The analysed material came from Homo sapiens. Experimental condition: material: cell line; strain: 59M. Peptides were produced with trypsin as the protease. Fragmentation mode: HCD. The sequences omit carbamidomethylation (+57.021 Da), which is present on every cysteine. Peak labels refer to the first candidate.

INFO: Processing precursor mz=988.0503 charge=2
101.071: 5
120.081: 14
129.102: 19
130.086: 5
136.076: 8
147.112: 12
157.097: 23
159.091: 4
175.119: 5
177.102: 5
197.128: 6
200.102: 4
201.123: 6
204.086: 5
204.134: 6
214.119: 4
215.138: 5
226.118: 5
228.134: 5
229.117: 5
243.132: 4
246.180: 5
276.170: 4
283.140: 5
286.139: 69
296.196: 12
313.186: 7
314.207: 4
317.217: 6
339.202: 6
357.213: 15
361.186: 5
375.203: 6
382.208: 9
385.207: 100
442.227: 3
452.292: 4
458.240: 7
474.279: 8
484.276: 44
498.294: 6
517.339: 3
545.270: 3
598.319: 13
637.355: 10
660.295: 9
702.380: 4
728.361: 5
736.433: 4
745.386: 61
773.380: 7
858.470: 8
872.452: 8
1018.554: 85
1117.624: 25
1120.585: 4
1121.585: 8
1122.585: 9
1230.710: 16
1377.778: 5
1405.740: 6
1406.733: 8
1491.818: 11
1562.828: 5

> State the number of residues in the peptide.
It has 17 residues.

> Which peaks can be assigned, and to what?
147.112 is y1 +K; 246.180 is y2 +V; 637.355 is y5 +YDI; 1018.554 is y9; 1117.624 is y10 +V; 1230.710 is y11 +L; 1377.778 is y12 +F; 1491.818 is y13 +N; 157.097 is b1 +[Carbamyl]-I; 286.139 is b2 +E; 385.207 is b3 +V; 484.276 is b4 +V; 598.319 is b5 +N; 745.386 is b6 +F; 858.470 is b7 +L; 130.086 is y1-NH3; 728.361 is b6-NH3; 129.102 is a1; 357.213 is a3; 197.128 is internal-VP; 201.123 is internal-EV-CO; 214.119 is internal-VN; 229.117 is internal-EV; 283.140 is internal-PNA; 313.186 is internal-VVN; 361.186 is internal-VNF; 375.203 is internal-NFL; 382.208 is internal-VPNA; 442.227 is internal-EVVN; 545.270 is internal-PNAVY; 660.295 is internal-PNAVYD; 120.081 is immonium F; 136.076 is immonium Y

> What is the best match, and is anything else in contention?
[Carbamyl]-IEVVNFLVPNAVYDIVK - 99%

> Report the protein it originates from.
Erlin-2 (ERLIN2, O94905), residues 89 to 105.

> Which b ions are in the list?
b1, b2, b3, b4, b5, b6 and b7.

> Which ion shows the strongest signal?
The peak at m/z 385.207 is the ion b3, which here means the first 3 residues (IEV), charge 1+.

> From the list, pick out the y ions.
y1, y2, y5, y9, y10, y11, y12 and y13.